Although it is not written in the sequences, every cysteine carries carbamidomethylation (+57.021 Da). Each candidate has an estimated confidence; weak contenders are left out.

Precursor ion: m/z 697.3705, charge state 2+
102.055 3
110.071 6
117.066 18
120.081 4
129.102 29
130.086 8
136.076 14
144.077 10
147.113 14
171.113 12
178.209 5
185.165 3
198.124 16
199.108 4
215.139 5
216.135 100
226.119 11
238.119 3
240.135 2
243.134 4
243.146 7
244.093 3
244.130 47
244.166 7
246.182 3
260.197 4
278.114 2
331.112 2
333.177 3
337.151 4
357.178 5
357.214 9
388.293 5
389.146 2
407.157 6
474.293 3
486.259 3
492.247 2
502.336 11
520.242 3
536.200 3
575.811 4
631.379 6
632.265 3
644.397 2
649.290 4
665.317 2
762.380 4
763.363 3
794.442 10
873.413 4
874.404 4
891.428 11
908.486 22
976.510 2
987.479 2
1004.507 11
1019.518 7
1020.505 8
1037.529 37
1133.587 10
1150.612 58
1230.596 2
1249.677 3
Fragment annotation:
y8	1037.529
y1-H2O	129.102
y7	908.486
y1	147.113
immonium Y	136.076
y6	794.442
b3	357.214
y1-NH3	130.086
y8-NH3	1020.505
y8-H2O	1019.518
int. QN(deam)Y	407.157
y3	388.293
immonium E	102.055
b4	486.259
int. QN(deam)YL	520.242
b10-NH3	1230.596
Ranking:
#1 VEKENQN(deam)YLKK, probability 70%
#2 VEKENQ(deam)NYLKK, probability 25%
Observed mass: 1392.726 Da

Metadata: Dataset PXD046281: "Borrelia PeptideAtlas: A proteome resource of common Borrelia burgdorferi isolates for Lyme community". The sample was obtained from Borreliella burgdorferi. The sample: run type: fraction series; strain: B31-5A4; extract: total proteome, high pH reversed-phase fractionation; fraction: fraction 11.